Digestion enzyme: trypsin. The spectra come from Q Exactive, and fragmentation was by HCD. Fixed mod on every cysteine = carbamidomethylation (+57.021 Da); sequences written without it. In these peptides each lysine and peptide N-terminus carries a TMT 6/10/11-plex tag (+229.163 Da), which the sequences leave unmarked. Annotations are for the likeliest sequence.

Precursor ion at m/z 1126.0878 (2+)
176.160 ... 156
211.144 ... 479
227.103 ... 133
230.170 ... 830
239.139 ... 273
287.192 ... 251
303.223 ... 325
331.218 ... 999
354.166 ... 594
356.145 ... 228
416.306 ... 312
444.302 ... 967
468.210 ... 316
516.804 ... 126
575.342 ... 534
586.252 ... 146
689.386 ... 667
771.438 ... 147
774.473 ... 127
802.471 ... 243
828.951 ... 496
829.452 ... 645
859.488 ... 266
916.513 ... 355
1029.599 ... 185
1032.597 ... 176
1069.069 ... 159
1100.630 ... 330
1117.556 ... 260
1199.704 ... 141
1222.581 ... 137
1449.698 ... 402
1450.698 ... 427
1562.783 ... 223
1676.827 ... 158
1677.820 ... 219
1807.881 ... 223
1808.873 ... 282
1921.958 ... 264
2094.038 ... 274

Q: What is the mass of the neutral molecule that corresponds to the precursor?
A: First m/z − 1.00728, then × 2: 2250.161 Da.

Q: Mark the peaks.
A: whole tag = 230.170, a1 = 303.223, b1 = 331.218, a2 = 416.306, b2 = 444.302, b3 = 575.342, b4 = 689.386, b13^2 = 771.438, a5 = 774.473, b5 = 802.471, b14^2 = 828.951, b14^2 iso1 = 829.452, b6 = 859.488, b7 = 916.513, b8 = 1029.599, b9 = 1100.630, b10 = 1199.704, y12 = 1222.581, y15 = 1449.698, y15 iso1 = 1450.698, y16 = 1562.783, y17 = 1676.827, y17 iso1 = 1677.820, y18 = 1807.881, y18 iso1 = 1808.873

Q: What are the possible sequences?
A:
  TLMNLGGLAVARDDGLFSGD (confident)

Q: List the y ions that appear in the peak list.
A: y12, y15, y16, y17 and y18.

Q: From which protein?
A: Transgelin-2 (TAGLN2, P37802), residues 128 to 147.

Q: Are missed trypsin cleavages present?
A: Missed cleavages: 1; C-terminal to R12.